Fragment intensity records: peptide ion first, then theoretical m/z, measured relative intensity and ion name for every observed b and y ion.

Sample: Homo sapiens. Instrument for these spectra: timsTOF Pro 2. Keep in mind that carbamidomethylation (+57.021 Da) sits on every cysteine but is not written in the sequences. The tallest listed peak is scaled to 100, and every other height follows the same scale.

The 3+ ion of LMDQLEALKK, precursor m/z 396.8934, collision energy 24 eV
230.168   21.1 y4++;
275.208   18.6 y2;
294.689   22.6 y5++;
360.159   28.6 b3;
388.292   13.5 y3;
459.329   79.2 y4;
472.774   100.0 y8++;
488.217   43.7 b4;
538.294   93.4 y9++;
588.372   40.3 y5;
601.301   17.0 b5;
701.456   67.0 y6;
801.381   4.1 b7;
829.514   16.7 y7;
914.465   13.2 b8;
944.541   13.2 y8

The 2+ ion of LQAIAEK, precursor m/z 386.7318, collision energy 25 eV
242.150   7.9 b2;
276.155   10.0 y2;
313.187   13.6 b3;
347.193   16.2 y3;
426.271   7.3 b4;
460.277   18.2 y4;
497.308   4.9 b5;
531.314   100.0 y5;
626.351   1.2 b6;
659.372   74.1 y6

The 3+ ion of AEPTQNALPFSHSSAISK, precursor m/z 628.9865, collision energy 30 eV
234.145   18.4 y2;
408.714   26.2 y8++;
418.266   16.7 y4;
482.248   9.2 y9++;
505.298   30.3 y5;
527.246   21.4 b5;
530.775   28.6 y10++;
587.317   43.2 y11++;
592.330   21.8 y6;
622.835   19.7 y12++;
641.289   7.5 b6;
679.857   14.6 y13++;
712.326   25.9 b7;
729.389   21.8 y7;
734.347   22.8 b14++;
743.886   41.5 y14++;
769.865   14.6 b15++;
794.410   39.5 y15++;
816.421   18.7 y8;
825.410   23.1 b8;
826.407   18.4 b16++;
842.936   100.0 y16++;
907.458   16.7 y17++;
963.489   8.5 y9;
1060.542   25.5 y10;
1173.626   7.8 y11;
1358.706   3.4 y13

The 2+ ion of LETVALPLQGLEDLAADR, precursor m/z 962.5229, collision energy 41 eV
344.182   21.2 b3;
432.220   26.3 y4;
443.250   26.7 b4;
514.287   27.4 b5;
545.304   10.2 y5;
627.371   100.0 b6;
660.331   12.9 y6;
789.374   14.9 y7;
837.508   8.6 b8;
959.479   20.4 y9;
1087.538   20.4 y10;
1297.675   45.5 y12;
1481.796   27.4 y14;
1634.900   4.3 b16

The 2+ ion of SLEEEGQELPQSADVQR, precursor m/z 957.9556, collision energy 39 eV
201.123   1.1 b2;
303.178   5.9 y2;
330.166   5.6 b3;
402.246   9.2 y3;
459.209   6.1 b4;
517.273   15.6 y4;
588.251   10.8 b5;
588.310   9.2 y5;
645.273   7.1 b6;
675.342   18.4 y6;
773.331   14.8 b7;
803.401   7.8 y7;
900.453   100.0 y8;
902.374   31.9 b8;
1013.537   26.1 y9;
1015.458   58.2 b9;
1112.511   3.5 b10;
1142.580   12.8 y10;
1240.569   2.8 b11;
1270.639   2.4 y11;
1327.601   2.7 b12;
1327.660   9.0 y12;
1398.638   3.0 b13;
1456.703   2.9 y13;
1513.665   1.9 b14;
1585.745   1.7 y14;
1612.734   0.9 b15

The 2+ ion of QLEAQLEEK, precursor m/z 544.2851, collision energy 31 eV
405.198   46.3 y3;
442.230   40.8 b4;
518.282   61.2 y4;
570.288   29.2 b5;
646.341   29.9 y5;
717.378   97.3 y6;
846.420   100.0 y7;
941.457   34.7 b8;
959.504   30.6 y8

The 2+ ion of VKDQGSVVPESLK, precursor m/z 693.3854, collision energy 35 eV
228.171   43.3 b2;
343.198   36.9 b3;
347.229   40.4 y3;
471.256   41.8 b4;
476.271   39.0 y4;
528.278   48.2 b5;
573.324   100.0 y5;
615.310   35.4 b6;
672.393   19.9 y6;
714.378   32.6 b7;
771.461   17.0 y7;
813.446   36.2 b8;
858.493   14.2 y8;
910.499   14.9 b9;
915.515   51.1 y9;
1039.542   7.1 b10;
1043.573   39.7 y10;
1126.574   47.5 b11;
1158.600   40.4 y11;
1239.658   14.9 b12

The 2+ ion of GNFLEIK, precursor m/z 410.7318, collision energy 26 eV
260.197   72.9 y2;
319.140   30.1 b3;
389.239   88.7 y3;
502.324   100.0 y4;
649.392   92.5 y5;
763.435   35.3 y6